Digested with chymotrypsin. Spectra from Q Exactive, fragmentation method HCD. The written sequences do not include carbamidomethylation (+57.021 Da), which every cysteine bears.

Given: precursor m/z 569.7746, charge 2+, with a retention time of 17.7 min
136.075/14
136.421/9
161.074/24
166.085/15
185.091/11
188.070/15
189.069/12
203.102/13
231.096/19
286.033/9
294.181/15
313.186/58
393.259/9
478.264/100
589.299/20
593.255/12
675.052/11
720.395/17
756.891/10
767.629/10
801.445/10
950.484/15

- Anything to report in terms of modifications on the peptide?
  No, there is none to report.

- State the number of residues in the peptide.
  The peptide is 10 residues long.

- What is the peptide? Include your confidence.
  GMTELEPSKF
Estimated probability: 0.99

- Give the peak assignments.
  {"a2": 161.074, "y1": 166.085, "internal PS": 185.091, "b2": 189.069, "internal TE-CO": 203.102, "internal TE": 231.096, "y2": 294.181, "internal PSK": 313.186, "y4": 478.264, "y5-H2O": 589.299, "y6": 720.395, "y8": 950.484}

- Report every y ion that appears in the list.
  y1, y2, y4, y6 and y8.

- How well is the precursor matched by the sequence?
  The computed m/z is 569.7761; the error is therefore -2.6 ppm.